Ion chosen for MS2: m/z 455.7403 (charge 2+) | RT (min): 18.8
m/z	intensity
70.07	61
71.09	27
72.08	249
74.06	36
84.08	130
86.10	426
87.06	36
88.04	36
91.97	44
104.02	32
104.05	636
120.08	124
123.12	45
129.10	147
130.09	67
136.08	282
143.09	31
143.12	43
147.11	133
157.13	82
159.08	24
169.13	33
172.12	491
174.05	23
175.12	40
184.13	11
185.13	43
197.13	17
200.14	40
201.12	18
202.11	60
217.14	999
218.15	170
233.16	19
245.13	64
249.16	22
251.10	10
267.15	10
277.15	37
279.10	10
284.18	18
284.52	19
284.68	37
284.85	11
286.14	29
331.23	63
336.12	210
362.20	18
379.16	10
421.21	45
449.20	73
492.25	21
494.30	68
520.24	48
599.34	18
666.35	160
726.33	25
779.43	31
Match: MIGDYLAK (0.99)
Cleavages seen: 6 of 7
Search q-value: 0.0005
Measured neutral mass: 909.466 Da
Order not fixed by the main ion series: G3-D4
Annotation: 147.11 is y1 | 218.15 is y2 | 331.23 is y3 | 494.30 is y4 | 666.35 is y6 | 779.43 is y7 | 245.13 is b2 | 129.10 is y1-H2O | 130.09 is y1-NH3 | 200.14 is y2-H2O | 201.12 is y2-NH3 | 217.14 is a2 | 157.13 is int LA-CO | 185.13 is int LA | 249.16 is int YL-CO | 251.10 is int DY-CO | 277.15 is int YL | 279.10 is int DY | 286.14 is int IGD | 336.12 is int GDY | 449.20 is int IGDY | 84.08 is imm K-NH3 | 86.10 is imm L/I | 88.04 is imm D | 104.05 is imm M | 136.08 is imm Y

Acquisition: For digestion, trypsin was used. How were the spectra acquired? On Q Exactive, using HCD.